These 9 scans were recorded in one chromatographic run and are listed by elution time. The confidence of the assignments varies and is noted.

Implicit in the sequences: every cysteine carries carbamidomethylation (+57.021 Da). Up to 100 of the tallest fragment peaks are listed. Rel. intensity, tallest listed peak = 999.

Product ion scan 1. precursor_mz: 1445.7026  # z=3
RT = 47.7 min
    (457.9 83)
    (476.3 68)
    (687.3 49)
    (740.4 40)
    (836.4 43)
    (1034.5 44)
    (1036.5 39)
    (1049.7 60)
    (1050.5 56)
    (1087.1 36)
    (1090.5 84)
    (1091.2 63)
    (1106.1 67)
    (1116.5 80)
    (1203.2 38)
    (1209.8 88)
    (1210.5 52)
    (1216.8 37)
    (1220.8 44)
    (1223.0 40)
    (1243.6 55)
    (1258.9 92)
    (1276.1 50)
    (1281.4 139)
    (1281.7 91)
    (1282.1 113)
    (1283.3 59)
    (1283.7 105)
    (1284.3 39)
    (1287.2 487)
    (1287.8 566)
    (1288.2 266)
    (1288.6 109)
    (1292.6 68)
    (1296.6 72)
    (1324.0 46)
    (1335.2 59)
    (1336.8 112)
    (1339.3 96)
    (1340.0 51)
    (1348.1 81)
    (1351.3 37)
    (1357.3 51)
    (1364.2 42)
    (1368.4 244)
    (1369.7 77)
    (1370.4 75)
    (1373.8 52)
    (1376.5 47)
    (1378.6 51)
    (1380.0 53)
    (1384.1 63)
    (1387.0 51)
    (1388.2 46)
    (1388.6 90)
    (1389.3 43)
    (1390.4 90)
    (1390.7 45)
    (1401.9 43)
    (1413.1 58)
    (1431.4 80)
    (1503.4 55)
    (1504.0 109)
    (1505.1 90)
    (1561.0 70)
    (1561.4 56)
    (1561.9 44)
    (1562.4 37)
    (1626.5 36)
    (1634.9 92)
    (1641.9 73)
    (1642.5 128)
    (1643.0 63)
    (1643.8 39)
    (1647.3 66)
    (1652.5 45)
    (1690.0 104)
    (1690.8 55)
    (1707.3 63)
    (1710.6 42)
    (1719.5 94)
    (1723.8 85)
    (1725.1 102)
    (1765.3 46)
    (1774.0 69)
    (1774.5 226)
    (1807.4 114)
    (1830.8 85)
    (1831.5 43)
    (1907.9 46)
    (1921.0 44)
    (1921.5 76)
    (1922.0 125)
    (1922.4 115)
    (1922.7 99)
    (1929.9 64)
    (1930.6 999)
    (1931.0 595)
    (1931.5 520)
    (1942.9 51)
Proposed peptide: TMSGVPTNTYYNLQAQQQLQLQHQQQQQQAQ[+0.9840]QAAGGYR, speculative; or TMSGVPTNTYYNLQAQQQLQ[+0.9840]LQHQQQQQQAQQAAGGYR, speculative; or TMSGVPTNTYYNLQAQQQLQLQHQQQQQQAQQ[+0.9840]AAGGYR, speculative
The peaks do not settle the modification site.
Precursor neutral mass: 4334.086 Da
Peaks accounted for (first sequence): 1930.6 y33++, 1287.2 y33+++, 1368.4 y36+++, 1774.5 y30++, 1642.5 y28++, 1807.4 b31++, 1504.0 y26++, 1283.7 y22++, 1723.8 y29++, 1348.1 y23++, 1641.9 b15, 1561.0 y27++, 476.3 b5, 1707.3 b29++, 1034.5 b10-H2O, 1831.5 y31++

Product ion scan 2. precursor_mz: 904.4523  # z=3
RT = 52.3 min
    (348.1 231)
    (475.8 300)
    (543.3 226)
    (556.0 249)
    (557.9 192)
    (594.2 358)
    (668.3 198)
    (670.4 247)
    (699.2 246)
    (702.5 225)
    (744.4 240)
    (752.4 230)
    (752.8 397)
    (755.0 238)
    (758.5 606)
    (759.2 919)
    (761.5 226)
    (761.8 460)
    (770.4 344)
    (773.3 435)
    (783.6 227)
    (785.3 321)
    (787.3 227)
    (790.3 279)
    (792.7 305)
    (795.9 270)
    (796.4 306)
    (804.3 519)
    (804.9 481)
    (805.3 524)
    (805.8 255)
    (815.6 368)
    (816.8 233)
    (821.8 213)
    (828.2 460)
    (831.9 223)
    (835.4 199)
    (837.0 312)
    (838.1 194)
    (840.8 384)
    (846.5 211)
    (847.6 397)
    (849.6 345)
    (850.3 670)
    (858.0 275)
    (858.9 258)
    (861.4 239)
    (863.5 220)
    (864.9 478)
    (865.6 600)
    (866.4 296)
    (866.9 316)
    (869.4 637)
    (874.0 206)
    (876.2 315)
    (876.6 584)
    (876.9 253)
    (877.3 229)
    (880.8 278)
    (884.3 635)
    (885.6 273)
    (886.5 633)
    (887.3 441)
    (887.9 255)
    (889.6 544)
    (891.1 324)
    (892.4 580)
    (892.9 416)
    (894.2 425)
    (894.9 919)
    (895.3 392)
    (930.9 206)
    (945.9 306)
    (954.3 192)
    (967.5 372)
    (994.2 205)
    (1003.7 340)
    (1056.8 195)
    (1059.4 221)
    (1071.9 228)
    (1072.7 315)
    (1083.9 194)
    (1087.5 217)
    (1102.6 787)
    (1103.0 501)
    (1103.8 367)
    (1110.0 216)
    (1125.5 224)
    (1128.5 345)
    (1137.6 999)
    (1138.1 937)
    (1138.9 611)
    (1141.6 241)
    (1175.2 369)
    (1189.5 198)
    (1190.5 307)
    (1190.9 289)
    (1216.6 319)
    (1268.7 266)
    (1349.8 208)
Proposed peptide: DHNSDQKFSITTFSPAGVAITSTGTK with an M+1 precursor, tentative; or DHN[+0.9840]SDQKFSITTFSPAGVAITSTGTK, speculative
A deamidated peptide is hard to tell from a heavier isotope of the unmodified one.
Precursor neutral mass: 2710.335 Da (M+1 peak)
Peaks accounted for (first sequence): 1102.6 y12, 805.3 b14++, 761.8 b13++, 594.2 y6, 770.4 y16++, 1071.9 y21++, 1059.4 b9 or b20++, 1110.0 b21++, 1189.5 y13

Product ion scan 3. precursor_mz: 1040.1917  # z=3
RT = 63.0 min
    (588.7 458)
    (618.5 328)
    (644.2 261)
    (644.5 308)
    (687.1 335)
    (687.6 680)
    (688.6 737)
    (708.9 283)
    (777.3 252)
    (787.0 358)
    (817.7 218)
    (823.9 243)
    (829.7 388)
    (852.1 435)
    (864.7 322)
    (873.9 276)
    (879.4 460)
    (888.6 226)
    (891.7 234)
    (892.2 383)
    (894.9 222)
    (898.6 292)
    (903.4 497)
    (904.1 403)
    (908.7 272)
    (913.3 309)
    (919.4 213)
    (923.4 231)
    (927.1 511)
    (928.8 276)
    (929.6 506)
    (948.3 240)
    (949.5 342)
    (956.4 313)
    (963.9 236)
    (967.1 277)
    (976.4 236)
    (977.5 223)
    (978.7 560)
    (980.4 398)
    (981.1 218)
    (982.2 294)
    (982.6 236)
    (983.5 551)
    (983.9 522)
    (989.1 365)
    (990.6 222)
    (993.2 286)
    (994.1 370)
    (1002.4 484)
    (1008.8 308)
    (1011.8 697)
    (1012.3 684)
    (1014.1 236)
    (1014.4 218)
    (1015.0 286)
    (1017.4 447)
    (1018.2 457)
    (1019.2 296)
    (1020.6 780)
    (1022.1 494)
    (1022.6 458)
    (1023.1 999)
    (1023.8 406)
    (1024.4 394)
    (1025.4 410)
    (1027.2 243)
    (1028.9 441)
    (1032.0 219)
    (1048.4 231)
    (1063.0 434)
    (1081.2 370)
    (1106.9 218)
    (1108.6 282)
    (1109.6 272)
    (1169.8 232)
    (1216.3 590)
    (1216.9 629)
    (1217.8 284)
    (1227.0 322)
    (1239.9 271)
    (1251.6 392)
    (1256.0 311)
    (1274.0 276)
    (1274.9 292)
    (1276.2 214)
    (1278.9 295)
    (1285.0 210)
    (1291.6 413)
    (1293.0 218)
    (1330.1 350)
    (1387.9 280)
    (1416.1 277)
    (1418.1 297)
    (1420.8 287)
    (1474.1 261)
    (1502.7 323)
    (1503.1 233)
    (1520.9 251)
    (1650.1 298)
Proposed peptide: no peptide assigned
Precursor neutral mass: 3117.553 Da

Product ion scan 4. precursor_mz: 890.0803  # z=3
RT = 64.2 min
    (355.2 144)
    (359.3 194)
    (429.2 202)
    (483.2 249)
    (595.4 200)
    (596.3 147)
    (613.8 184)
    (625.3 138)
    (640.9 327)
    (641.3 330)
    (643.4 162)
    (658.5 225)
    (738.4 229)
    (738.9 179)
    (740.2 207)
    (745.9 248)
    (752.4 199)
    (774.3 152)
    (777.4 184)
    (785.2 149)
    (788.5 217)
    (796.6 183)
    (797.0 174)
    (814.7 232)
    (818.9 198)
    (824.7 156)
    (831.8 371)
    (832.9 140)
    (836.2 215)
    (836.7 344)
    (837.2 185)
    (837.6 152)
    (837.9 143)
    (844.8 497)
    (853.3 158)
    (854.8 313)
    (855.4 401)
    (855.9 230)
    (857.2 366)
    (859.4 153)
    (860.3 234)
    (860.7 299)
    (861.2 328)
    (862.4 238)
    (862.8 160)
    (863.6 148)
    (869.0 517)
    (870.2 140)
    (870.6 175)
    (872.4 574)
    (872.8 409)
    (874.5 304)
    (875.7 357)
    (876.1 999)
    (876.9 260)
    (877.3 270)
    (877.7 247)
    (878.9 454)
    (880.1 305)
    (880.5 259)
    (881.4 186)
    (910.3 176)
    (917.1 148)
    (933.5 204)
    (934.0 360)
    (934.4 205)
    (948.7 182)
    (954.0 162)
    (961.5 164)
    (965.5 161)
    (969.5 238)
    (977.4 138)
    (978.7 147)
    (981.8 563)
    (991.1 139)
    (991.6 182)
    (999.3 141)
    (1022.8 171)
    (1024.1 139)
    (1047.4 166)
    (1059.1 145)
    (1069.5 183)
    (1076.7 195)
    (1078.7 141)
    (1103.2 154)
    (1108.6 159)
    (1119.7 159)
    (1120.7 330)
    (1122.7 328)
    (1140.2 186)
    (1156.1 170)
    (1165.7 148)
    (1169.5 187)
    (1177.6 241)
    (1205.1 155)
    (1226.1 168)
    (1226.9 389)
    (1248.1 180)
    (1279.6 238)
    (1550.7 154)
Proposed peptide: unassigned
Precursor neutral mass: 2667.219 Da

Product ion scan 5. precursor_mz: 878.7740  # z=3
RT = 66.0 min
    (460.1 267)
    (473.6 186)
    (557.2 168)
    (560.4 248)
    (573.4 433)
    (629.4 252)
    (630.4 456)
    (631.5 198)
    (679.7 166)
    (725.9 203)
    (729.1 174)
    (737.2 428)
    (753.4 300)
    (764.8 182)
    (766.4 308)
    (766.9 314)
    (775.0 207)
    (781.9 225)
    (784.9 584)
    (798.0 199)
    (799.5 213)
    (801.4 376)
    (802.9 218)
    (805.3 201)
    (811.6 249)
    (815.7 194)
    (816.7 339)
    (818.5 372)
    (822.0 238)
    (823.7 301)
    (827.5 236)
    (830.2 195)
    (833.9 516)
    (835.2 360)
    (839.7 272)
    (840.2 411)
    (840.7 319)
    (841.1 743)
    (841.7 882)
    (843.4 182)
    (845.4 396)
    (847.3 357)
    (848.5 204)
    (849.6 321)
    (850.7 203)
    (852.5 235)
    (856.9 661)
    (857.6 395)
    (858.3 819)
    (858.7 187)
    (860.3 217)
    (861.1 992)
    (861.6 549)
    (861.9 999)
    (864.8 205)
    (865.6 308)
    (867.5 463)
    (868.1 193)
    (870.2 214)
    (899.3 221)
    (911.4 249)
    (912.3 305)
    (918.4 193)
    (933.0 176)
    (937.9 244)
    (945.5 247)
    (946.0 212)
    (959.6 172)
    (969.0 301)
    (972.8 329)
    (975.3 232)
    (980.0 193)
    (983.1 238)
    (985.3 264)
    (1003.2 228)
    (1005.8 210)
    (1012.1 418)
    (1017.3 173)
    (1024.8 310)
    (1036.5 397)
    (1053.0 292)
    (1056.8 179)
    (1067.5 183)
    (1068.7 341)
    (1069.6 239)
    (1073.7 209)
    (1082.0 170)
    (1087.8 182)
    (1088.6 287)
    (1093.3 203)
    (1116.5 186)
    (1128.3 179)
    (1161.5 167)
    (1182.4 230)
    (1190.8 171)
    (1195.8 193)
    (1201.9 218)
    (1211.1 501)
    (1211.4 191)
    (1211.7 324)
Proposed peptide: unassigned
Precursor neutral mass: 2633.300 Da

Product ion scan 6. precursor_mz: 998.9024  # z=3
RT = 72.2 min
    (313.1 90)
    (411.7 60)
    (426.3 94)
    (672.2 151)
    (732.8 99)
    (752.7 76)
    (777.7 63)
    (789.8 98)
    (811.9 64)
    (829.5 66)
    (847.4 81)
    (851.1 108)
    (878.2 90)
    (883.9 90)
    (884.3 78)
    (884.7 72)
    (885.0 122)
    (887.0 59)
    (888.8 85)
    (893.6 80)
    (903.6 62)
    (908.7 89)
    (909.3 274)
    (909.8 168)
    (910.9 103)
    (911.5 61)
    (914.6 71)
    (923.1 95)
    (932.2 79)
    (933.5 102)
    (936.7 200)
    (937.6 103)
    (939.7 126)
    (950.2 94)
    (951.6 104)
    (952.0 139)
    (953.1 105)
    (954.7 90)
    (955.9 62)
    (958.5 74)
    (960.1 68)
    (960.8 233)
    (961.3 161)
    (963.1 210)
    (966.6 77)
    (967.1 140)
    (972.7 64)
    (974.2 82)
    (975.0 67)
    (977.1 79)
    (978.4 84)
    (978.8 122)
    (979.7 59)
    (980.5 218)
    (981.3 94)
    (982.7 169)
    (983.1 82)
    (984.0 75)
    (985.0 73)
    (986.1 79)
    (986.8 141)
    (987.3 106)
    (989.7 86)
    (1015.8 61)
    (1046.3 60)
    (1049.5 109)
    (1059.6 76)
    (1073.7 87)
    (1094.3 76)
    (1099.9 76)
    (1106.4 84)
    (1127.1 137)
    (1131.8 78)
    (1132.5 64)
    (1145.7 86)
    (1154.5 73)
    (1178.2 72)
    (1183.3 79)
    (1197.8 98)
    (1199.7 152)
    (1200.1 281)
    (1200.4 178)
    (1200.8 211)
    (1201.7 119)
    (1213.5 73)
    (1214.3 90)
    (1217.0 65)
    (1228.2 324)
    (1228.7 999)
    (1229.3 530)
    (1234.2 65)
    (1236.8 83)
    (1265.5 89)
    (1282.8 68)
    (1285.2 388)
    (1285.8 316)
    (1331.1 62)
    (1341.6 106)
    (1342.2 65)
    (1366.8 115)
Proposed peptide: none found
Precursor neutral mass: 2993.685 Da

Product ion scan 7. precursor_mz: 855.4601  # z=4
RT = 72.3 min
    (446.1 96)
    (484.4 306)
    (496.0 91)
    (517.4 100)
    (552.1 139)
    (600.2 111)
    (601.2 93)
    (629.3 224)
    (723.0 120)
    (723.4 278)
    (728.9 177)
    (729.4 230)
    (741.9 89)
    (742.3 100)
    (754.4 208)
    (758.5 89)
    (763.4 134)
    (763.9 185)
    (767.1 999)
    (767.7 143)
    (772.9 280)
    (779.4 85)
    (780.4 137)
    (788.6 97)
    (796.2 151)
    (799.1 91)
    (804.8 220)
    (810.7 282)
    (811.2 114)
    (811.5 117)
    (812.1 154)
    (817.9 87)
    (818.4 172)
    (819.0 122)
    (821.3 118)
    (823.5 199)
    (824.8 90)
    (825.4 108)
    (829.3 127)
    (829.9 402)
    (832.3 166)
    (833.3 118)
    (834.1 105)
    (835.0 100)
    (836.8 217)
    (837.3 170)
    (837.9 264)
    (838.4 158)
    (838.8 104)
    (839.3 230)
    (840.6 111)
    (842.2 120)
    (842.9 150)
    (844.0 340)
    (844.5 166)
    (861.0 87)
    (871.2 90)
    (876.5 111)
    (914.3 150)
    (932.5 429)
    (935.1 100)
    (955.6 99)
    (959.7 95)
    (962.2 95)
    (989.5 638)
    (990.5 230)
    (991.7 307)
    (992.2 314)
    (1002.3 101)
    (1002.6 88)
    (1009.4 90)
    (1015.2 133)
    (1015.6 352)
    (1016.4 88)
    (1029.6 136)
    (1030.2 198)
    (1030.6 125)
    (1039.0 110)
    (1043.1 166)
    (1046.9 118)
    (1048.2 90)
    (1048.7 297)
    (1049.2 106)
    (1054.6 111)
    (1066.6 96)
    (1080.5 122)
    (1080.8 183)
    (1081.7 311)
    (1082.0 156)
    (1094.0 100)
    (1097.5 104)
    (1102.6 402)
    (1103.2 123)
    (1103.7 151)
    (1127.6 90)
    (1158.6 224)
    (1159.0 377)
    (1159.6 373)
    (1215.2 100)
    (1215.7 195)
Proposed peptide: FAAGTEAIANKLAELSEKGVTTIIGGGDSVAAVEK with an M+1 precursor, fair
Precursor neutral mass: 3417.811 Da (M+1 peak)
Peaks accounted for: 989.5 y11, 932.5 y10, 1102.6 y12, 829.9 b25+++, 1159.0 b23++, 1015.6 b32+++, 991.7 b31+++, 990.5 y11 13C, 1215.7 y13, 1080.8 y22++, 818.4 y8, 1215.2 b24++, 517.4 y5, 959.7 y20++

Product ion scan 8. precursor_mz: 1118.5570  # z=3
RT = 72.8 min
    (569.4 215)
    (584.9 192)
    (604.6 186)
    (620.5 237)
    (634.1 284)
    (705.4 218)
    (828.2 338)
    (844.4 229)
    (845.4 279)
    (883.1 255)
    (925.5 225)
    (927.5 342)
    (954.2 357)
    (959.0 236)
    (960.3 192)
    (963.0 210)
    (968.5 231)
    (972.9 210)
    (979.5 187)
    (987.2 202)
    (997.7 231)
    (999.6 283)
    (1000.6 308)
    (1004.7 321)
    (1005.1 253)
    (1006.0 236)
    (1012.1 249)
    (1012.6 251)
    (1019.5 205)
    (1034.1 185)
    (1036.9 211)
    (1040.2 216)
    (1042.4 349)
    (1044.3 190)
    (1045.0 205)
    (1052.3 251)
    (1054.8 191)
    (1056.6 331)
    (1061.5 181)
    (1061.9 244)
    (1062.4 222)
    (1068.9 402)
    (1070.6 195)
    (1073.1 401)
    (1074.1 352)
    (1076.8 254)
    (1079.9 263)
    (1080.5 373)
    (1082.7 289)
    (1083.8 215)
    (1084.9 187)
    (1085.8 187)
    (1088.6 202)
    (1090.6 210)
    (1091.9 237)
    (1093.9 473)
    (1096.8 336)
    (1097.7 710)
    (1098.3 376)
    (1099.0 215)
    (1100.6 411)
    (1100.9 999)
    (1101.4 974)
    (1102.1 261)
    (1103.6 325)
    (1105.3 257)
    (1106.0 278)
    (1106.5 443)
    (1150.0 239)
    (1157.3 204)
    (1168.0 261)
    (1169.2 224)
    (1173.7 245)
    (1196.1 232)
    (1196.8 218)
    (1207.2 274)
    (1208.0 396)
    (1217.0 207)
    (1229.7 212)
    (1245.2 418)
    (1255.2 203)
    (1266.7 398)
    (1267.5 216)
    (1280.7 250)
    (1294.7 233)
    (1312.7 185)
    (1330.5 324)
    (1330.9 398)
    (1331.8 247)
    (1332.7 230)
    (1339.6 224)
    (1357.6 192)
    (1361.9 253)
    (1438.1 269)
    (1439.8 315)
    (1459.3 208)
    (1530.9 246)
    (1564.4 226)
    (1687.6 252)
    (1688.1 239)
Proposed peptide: VVLQRDDVELVAVNDPFITTEYMTYM[+15.9949]FK with an M+1 precursor, fair
Precursor neutral mass: 3352.649 Da (M+1 peak)
Peaks accounted for: 1093.9 y18++, 1330.9 y10, 1266.7 b11, 634.1 b11++, 999.6 y7 or y16-H2O++, 1687.6 y13, 1012.1 b18++, 1331.8 y10 13C, 1150.0 y19++, 959.0 y15++, 925.5 b8, 705.4 y5, 1229.7 y9, 1044.3 y17++

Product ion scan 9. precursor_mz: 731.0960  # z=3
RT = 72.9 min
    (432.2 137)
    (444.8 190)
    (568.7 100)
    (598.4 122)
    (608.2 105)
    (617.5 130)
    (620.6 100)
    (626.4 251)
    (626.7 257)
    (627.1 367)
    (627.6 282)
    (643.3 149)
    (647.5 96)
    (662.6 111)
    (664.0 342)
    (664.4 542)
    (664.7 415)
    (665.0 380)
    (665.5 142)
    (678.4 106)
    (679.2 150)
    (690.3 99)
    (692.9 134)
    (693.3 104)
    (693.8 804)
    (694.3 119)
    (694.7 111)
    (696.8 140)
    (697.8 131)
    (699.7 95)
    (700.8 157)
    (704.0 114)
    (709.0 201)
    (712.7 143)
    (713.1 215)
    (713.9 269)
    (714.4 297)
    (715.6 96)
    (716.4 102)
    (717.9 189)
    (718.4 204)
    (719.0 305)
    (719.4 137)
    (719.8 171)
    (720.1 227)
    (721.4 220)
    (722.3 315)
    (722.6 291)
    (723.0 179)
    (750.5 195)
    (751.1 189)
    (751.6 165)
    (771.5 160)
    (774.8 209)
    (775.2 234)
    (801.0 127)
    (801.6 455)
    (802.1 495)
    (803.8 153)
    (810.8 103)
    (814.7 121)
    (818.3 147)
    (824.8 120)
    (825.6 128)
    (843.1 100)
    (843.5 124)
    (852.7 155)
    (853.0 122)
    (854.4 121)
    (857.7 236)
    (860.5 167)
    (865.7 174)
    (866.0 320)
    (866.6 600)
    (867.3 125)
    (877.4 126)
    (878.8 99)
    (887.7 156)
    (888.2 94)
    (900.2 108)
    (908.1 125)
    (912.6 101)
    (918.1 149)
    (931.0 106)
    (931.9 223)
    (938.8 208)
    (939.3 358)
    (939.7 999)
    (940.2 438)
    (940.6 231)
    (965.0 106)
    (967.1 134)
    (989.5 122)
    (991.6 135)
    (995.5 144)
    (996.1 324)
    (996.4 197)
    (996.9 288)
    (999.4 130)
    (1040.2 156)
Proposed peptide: LSIFETGIKVVDLLAPYRR with an M+1 precursor, good
Bond coverage: 6 of 18 | Protein: ATP synthase subunit beta, chloroplastic (atpB, P19366) | Precursor neutral mass: 2190.266 Da (M+1 peak)
Peaks accounted for: 664.4 y17+++, 939.3 y16++, 866.0 y15++, 722.3 y12++, 750.5 y13++, 989.5 b9

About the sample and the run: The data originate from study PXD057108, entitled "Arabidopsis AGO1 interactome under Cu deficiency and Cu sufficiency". The sample under study is from Arabidopsis thaliana. Seedlings grown 12 days on Cu-sufficient or Cu-deficient plates; TST-AGO1 complexes purified on Strep-Tactin XT; short SDS-PAGE, in-gel trypsin digestion, C18 desalting; nanoLC C18 60 min gradient, Orbitrap Fusion positive DDA Top50 with CID ion-trap MS/MS. Experimental condition: strain: Col-0; material: seedlings; time: 12 days growth; extract: Strep-Tactin affinity purification of TST-AGO1 complexes. The digesting enzyme was trypsin. The mass spectrometer used was Orbitrap Fusion, with CID as the fragmentation method. Expect fragment mass errors of up to 0.5 m/z.